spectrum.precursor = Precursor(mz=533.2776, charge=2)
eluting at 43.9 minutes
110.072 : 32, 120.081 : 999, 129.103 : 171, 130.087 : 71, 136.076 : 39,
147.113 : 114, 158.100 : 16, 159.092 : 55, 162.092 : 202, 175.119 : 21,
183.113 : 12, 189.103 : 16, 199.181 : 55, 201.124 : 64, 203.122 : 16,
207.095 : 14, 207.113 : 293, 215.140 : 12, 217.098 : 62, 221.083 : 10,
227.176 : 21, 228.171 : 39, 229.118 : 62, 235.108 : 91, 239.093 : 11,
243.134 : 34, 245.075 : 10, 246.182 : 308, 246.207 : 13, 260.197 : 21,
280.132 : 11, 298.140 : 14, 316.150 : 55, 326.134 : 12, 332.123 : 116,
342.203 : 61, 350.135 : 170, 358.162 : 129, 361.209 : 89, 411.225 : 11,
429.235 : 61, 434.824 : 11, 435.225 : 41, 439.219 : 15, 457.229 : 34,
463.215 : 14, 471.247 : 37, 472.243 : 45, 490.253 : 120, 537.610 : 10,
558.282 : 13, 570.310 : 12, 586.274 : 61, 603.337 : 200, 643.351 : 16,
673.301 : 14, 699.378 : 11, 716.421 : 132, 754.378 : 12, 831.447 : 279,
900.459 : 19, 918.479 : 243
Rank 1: FSDLIEDVK
Reliability: confident, 99%
Modified residues: none; Molecular formula: C48H76N10O17; Calculated monoisotopic mass: 1064.5390 Da; Explained intensity: 86%; Protein's organism: Homo sapiens; Residues whose order the peaks leave open: none
Matched peaks: {"y1": 147.113, "y2": 246.182, "y3": 361.209, "y4": 490.253, "y5": 603.337, "y6": 716.421, "y7": 831.447, "y8": 918.479, "b2": 235.108, "b3": 350.135, "b4": 463.215, "y1-H2O": 129.103, "y1-NH3": 130.087, "y2-H2O": 228.171, "y4-H2O": 472.243, "b2-H2O": 217.098, "b3-H2O": 332.123, "a2": 207.113, "a4": 435.225, "internal LI-CO": 199.181, "internal DL-CO": 201.124, "internal IE-CO": 215.140, "internal LI": 227.176, "internal DL": 229.118, "internal IE": 243.134, "internal ED": 245.075, "internal SDL-H2O": 298.140, "internal SDL": 316.150, "internal DLI": 342.203, "internal IED": 358.162, "internal SDLI": 429.235, "internal IEDV": 457.229, "internal DLIE": 471.247, "F immonium": 120.081}

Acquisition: The origin of the sample is Homo sapiens. The method of fragmentation was HCD.